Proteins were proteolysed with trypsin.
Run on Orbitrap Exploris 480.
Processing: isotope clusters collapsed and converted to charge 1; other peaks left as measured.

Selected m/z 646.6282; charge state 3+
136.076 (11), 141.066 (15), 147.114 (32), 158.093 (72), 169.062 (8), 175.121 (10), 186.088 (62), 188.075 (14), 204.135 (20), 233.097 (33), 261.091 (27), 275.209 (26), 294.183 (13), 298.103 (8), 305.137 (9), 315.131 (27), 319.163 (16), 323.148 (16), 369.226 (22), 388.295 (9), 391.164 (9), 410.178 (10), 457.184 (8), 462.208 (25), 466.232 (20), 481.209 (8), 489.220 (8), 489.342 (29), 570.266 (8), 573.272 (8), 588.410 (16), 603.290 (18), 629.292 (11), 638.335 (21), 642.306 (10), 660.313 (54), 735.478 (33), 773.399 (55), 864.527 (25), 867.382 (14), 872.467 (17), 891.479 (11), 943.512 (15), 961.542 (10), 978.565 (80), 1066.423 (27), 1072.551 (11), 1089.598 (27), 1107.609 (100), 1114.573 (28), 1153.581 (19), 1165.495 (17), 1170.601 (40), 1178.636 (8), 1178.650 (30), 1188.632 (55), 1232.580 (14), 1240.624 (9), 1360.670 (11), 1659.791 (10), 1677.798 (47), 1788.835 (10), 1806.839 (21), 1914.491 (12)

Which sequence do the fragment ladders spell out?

Given a precursor m/z of 646.6282 and a charge of 3+, the neutral mass equals 1936.863 Da.

The y series is read from the C-terminus and starts from water plus a proton (19.018):
y1 147.114: +128.096 = K
y2 204.135: +57.021 = G
y3 319.163: +115.028 = perhaps D
y4 466.232: +147.069 = F
y5 603.290: +137.058 = H
y6 660.313: +57.023 = G
y7 773.399: +113.086 = L/I
y8 872.467: +99.068 = V
y9 943.512: +71.045 = A
y10 1072.551: +129.039 = E
y11 1232.580: +160.029 = C(+57.02)
y12 1360.670: +128.090 = K
y 1677.798: +317.128 = maybe M + W; order not shown
y 1806.839: +129.041 = E
From the last y ion to the whole peptide (MH+): 131.03 = M

b ladder, starting at 1.007 for a proton, read from the N-terminus:
b2 261.091: +260.084 = maybe E + M; order not shown
b 1066.423: +805.332 = a gap (residues unknown)
b 1165.495: +99.072 = V

So far the sequence reads ME{317.128}KC(cam)EAVLGHF{115.028}GK, with masses in place of the unread parts. Read L as L or I.

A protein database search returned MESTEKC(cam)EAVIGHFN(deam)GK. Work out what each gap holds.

317.128 = STE (calculated 317.122)
115.028 = N(deam) (calculated 115.027)
The peptide's calculated mass is 1936.866 Da.

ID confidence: confident
Marked peaks: 147.114 -> y1, 204.135 -> y2, 233.097 -> a2, 261.091 -> b2, 319.163 -> y3, 457.184 -> GHFN(deam) internal, 466.232 -> y4, 603.290 -> y5, 660.313 -> y6, 773.399 -> y7, 872.467 -> y8, 943.512 -> y9, 1066.423 -> b9, 1072.551 -> y10, 1165.495 -> b10, 1232.580 -> y11, 1360.670 -> y12, 1659.791 -> y15-H2O, 1677.798 -> y15, 1788.835 -> y16-H2O, 1806.839 -> y16